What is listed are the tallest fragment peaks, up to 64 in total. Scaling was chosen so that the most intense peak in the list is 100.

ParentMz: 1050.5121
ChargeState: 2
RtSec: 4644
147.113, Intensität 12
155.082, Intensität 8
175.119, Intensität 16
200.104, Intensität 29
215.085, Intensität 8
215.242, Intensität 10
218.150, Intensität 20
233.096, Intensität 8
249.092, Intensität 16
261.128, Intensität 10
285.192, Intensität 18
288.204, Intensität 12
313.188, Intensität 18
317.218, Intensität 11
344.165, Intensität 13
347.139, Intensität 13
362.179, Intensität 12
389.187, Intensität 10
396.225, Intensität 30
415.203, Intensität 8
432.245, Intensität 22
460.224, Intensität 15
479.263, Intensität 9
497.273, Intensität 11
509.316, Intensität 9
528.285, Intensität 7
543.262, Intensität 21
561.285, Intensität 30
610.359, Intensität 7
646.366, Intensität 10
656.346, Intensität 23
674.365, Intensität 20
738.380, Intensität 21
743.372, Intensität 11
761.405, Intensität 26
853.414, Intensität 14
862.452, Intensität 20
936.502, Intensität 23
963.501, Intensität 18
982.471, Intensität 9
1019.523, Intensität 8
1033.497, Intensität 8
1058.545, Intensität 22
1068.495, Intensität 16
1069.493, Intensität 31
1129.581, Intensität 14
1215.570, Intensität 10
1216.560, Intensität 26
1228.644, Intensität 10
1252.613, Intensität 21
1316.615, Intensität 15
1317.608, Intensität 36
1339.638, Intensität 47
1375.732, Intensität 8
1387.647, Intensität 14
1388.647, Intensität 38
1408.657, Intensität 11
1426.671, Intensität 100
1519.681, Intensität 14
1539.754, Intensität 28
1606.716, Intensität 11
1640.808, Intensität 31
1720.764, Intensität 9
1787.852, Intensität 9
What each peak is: [(147.11, "y(1)+"), (218.15, "y(2)+"), (317.22, "y(3)+"), (432.25, "y(4)+"), (561.29, "y(5)+"), (761.41, "y(7)+"), (862.45, "y(8)+"), (963.50, "y(9)+"), (1252.61, "y(11)+"), (1640.81, "y(15)+"), (1787.85, "y(16)+"), (200.10, "b(3)+"), (313.19, "b(4)+"), (460.22, "b(5)+"), (674.37, "b(7)+"), (1339.64, "b(13)+"), (1426.67, "b(14)+"), (1539.75, "b(15)+"), (1033.50, "y(10)-NH3+"), (396.23, "b(5)-CH4SO+"), (497.27, "b(6)-CH4SO+"), (543.26, "b(6)-H2O+"), (610.36, "b(7)-CH4SO+"), (656.35, "b(7)-H2O+"), (743.37, "b(8)-H2O+"), (1408.66, "b(14)-H2O+"), (285.19, "a(4)+"), (646.37, "a(7)+"), (249.09, "int(M[Oxidation]T)"), (261.13, "int(LM[Oxidation])"), (344.17, "int(LM[Oxidation]T-H2O)"), (362.18, "int(LM[Oxidation]T)"), (389.19, "int(GALM[Oxidation])")]
Proposed sequence: AGALM[Oxidation]TLSSW[Oxidation]STTSLEDVAK
Assignment confidence: fair, 75%
Not ruled out: other - speculative, 25%
Precursor neutral mass: 2099.010 Da

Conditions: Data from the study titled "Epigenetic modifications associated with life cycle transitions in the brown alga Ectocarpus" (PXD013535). Taxonomy: Ectocarpus siliculosus. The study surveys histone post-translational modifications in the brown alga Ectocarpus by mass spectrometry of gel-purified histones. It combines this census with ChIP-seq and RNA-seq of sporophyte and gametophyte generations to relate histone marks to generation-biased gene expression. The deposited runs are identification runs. Sample conditions: strain: Ec32; material: histones from isolated nuclei; extract: acid-extracted histones, SDS-PAGE gel band, protease digest. The peptides result from digestion with trypsin. Mass spectrometer: Q Exactive HF-X. Fragmentation method: HCD.